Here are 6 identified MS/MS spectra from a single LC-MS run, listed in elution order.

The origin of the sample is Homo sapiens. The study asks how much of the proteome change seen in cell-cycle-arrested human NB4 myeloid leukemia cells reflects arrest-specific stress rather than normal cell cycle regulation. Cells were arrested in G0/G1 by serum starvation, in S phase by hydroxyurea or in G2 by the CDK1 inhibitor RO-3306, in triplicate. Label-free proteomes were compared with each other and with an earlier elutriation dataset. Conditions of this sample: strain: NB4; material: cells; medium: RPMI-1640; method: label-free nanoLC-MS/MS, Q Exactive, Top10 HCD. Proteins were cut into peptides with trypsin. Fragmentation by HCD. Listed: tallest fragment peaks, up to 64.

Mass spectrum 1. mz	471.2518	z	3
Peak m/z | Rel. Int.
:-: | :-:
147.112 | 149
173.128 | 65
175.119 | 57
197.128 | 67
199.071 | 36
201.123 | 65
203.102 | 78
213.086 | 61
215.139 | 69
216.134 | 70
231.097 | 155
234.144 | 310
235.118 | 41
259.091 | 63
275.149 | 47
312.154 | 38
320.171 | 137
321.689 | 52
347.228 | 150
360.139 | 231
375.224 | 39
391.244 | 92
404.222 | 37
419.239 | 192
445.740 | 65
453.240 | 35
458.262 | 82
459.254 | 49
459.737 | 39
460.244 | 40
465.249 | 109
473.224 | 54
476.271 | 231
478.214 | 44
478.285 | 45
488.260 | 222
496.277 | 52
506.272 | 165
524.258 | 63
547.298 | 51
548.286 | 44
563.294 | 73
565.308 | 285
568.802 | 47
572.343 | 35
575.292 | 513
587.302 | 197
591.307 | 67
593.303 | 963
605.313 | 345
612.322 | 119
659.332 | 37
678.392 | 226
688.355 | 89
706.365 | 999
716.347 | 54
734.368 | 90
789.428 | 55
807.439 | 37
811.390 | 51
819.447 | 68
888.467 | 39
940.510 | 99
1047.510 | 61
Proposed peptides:
- RYVSSLTEEISK [0.99]
Calculated monoisotopic mass: 1410.7355 Da | Bonds covered: 10 of 11 | Organism: Homo sapiens | Measured neutral mass: 1410.734 Da
Ions assigned:
147.112  y1 +K
234.144  y2 +S
347.228  y3 +I
476.271  y4 +E
605.313  y5 +E
706.365  y6 +T
819.447  y7 +L
320.171  b2 +RY
419.239  b3 +V
506.272  b4 +S
593.303  b5 +S
807.439  b7 +LT
404.222  b7^2
216.134  y2-H2O
458.262  y4-H2O
587.302  y5-H2O
688.355  y6-H2O
888.467  y8-H2O
488.260  b4-H2O
575.292  b5-H2O
789.428  b7-H2O
459.737  b8-H2O^2
1047.510  b9-H2O
524.258  b9-H2O^2
391.244  a3
565.308  a5
465.249  parent-H2O^3
173.128  internal SL-CO
197.128  internal LT-H2O
201.123  internal SL
203.102  internal TE-CO
213.086  internal TE-H2O
215.139  internal LT
231.097  internal TE
259.091  internal EE
360.139  internal TEE
473.224  internal LTEE

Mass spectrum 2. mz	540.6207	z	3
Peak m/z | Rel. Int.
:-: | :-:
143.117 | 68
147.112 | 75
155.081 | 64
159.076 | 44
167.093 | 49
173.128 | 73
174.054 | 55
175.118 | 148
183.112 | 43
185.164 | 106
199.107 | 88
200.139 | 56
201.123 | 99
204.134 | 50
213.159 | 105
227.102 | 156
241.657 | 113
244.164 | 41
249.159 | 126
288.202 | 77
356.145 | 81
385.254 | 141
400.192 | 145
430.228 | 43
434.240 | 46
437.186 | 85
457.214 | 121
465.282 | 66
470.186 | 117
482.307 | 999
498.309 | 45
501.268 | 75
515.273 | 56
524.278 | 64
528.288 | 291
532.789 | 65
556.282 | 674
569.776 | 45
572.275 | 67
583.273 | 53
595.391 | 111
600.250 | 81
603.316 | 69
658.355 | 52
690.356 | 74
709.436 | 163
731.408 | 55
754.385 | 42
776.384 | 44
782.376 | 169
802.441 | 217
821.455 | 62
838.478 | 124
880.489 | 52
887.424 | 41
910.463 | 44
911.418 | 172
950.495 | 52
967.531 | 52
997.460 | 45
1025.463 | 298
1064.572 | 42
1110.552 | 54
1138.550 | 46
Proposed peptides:
- RQN[Deamidated]GVPEENLPPIR [0.85]
- RQ[Deamidated]NGVPEENLPPIR [0.15]
Calculated monoisotopic mass: 1618.8427 Da | Bonds covered: 10 of 13 | Organism: Homo sapiens | Measured neutral mass: 1618.840 Da
Ions assigned, taking the likeliest candidate:
175.118  y1 +R
288.202  y2 +I
385.254  y3 +P
482.307  y4 +P
241.657  y4^2
595.391  y5 +L
709.436  y6 +N
838.478  y7 +E
1064.572  y9 +PE
532.789  y9^2
400.192  b3 +RQN[Deamidated]
457.214  b4 +G
556.282  b5 +V
782.376  b7 +PE
911.418  b8 +E
1025.463  b9 +N
1138.550  b10 +L
569.776  b10^2
465.282  y4-NH3
821.455  y7-NH3
950.495  y8-NH3
524.278  y9-NH3^2
528.288  a5
754.385  a7
1110.552  a10
199.107  internal PE-CO
227.102  internal PE
356.145  internal PEE
470.186  internal PEEN
583.273  internal PEENL

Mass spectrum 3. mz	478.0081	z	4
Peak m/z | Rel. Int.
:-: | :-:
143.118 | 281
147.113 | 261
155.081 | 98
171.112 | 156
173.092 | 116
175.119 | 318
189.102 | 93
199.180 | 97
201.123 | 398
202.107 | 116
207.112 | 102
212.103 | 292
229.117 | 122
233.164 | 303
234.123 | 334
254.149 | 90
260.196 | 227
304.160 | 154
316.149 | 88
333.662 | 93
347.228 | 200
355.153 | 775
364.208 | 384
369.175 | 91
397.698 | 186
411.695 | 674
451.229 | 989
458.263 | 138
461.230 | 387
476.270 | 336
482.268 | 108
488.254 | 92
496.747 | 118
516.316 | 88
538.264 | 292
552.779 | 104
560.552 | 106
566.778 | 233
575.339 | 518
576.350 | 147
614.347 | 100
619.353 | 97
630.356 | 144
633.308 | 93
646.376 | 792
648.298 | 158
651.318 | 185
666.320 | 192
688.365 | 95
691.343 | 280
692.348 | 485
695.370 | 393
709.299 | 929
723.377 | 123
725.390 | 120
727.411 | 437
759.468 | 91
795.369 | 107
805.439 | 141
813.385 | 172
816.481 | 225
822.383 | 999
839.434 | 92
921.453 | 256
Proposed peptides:
- RHNADDIVATGLAVESIK [0.99]
Calculated monoisotopic mass: 1908.0065 Da | Bonds covered: 11 of 17 | Organism: Homo sapiens | Measured neutral mass: 1908.003 Da
Ions assigned:
147.113  y1 +K
260.196  y2 +I
347.228  y3 +S
476.270  y4 +E
575.339  y5 +V
646.376  y6 +A
816.481  y8 +GL
709.299  b6
355.153  b6^2
822.383  b7 +I
411.695  b7^2
921.453  b8 +V
461.230  b8^2
496.747  b9^2 +A
458.263  y4-H2O
538.264  b10-H2O^2
566.778  b11-H2O^2
143.118  internal VA-CO
155.081  internal AT-H2O
171.112  internal VA
173.092  internal AT
201.123  internal SI
229.117  internal DI
316.149  internal VES

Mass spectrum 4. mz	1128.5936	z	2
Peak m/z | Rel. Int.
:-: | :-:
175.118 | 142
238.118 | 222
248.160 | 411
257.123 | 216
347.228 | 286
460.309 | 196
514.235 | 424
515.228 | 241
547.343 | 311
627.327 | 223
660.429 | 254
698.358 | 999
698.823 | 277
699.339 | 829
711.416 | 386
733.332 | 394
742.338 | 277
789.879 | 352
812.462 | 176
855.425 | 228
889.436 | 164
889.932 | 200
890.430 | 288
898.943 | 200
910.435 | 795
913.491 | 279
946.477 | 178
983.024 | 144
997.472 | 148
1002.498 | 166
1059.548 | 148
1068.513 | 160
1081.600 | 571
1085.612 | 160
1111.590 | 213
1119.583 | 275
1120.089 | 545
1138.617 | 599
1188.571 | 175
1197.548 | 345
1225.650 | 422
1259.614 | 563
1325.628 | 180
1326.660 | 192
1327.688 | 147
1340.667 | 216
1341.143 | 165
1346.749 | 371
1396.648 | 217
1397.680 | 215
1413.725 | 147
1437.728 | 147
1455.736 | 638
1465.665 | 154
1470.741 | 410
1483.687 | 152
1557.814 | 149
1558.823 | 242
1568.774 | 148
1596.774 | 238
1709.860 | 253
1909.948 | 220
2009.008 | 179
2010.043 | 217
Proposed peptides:
- RNQDLAPN[Deamidated]SAEQASILSLVTK [0.99]
Calculated monoisotopic mass: 2255.1757 Da | Bonds covered: 15 of 20 | Organism: Homo sapiens | Measured neutral mass: 2255.173 Da
Ions assigned:
248.160  y2 +TK
347.228  y3 +V
460.309  y4 +L
547.343  y5 +S
660.429  y6 +L
1346.749  y13
1558.823  y15 +PN[Deamidated]
514.235  b4
627.327  b5 +L
698.358  b6 +A
910.435  b8 +PN[Deamidated]
997.472  b9 +S
1068.513  b10 +A
1197.548  b11 +E
1325.628  b12 +Q
1396.648  b13 +A
698.823  b13^2
1483.687  b14 +S
742.338  b14^2
1596.774  b15 +I
1709.860  b16 +L
855.425  b16^2
898.943  b17^2 +S
1909.948  b18 +L
2009.008  b19 +V
1465.665  b14-H2O
733.332  b14-H2O^2
789.879  b15-H2O^2
889.932  b17-H2O^2
890.430  b17-NH3^2
946.477  b18-H2O^2
1568.774  a15
1119.583  parent-H2O^2
1120.089  parent-NH3^2

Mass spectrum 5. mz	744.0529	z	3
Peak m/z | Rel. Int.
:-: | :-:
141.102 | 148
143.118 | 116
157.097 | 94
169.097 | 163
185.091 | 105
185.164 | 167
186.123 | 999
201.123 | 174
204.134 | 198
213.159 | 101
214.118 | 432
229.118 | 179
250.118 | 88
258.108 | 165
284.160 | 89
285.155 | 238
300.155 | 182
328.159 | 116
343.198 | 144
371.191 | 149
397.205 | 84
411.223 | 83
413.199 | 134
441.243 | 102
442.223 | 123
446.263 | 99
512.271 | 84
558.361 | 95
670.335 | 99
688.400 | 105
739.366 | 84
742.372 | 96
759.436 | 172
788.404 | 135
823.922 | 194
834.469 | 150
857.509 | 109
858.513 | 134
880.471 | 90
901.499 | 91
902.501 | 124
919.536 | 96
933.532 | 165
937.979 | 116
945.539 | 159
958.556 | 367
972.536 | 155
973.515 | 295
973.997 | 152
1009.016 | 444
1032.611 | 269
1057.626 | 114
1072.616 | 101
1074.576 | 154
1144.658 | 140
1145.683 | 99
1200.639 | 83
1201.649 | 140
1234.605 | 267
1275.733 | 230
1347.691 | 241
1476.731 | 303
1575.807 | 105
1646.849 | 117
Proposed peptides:
- NVAADIAVQ[Deamidated]LC[Carbamidomethyl]ESVANKLEGK [0.99]
Calculated monoisotopic mass: 2229.1311 Da | Bonds covered: 16 of 20 | Organism: Homo sapiens | Measured neutral mass: 2229.137 Da
Ions assigned:
204.134  y2 +GK
446.263  y4 +LE
688.400  y6 +NK
759.436  y7 +A
858.513  y8 +V
945.539  y9 +S
1074.576  y10 +E
1234.605  y11 +C[Carbamidomethyl]
1347.691  y12 +L
1476.731  y13 +Q[Deamidated]
1575.807  y14 +V
788.404  y14^2
1646.849  y15 +A
823.922  y15^2
880.471  y16^2 +I
937.979  y17^2 +D
1009.016  y19^2 +AA
214.118  b2 +NV
285.155  b3 +A
186.123  a2
201.123  internal DI-CO
229.118  internal DI
258.108  internal AAD
300.155  internal ADI
371.191  internal AADI

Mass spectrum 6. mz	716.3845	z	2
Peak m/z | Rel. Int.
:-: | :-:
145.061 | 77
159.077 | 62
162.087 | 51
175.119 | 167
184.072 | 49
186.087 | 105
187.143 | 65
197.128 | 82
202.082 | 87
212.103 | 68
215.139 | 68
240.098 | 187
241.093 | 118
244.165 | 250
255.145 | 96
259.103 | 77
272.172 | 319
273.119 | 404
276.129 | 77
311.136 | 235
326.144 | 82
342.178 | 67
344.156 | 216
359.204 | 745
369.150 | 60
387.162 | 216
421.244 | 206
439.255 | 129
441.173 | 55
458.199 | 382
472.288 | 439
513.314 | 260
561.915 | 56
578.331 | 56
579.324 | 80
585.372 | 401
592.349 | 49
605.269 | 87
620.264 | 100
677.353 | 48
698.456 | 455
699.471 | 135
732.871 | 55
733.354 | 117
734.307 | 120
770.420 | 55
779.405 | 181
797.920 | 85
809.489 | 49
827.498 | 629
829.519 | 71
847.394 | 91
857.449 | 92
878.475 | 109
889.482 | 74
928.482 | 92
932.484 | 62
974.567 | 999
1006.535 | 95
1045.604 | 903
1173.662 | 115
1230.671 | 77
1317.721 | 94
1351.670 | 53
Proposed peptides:
- [Carbamyl]-ASGQAFELILSPR [0.99]
Calculated monoisotopic mass: 1430.7518 Da | Bonds covered: 12 of 12 | Organism: Homo sapiens | Measured neutral mass: 1430.754 Da
Ions assigned:
175.119  y1 +R
272.172  y2 +P
359.204  y3 +S
472.288  y4 +L
585.372  y5 +I
698.456  y6 +L
827.498  y7 +E
974.567  y8 +F
1045.604  y9 +A
1173.662  y10 +Q
1317.721  y12 +SG
202.082  b2 +[Carbamyl]-AS
259.103  b3 +G
387.162  b4 +Q
458.199  b5 +A
605.269  b6 +F
734.307  b7 +E
847.394  b8 +L
255.145  y2-NH3
342.178  y3-NH3
809.489  y7-H2O
578.331  y10-H2O^2
184.072  b2-H2O
241.093  b3-H2O
369.150  b4-H2O
441.173  b5-NH3
145.061  internal SG
186.087  internal GQ
273.119  internal SGQ
344.156  internal SGQA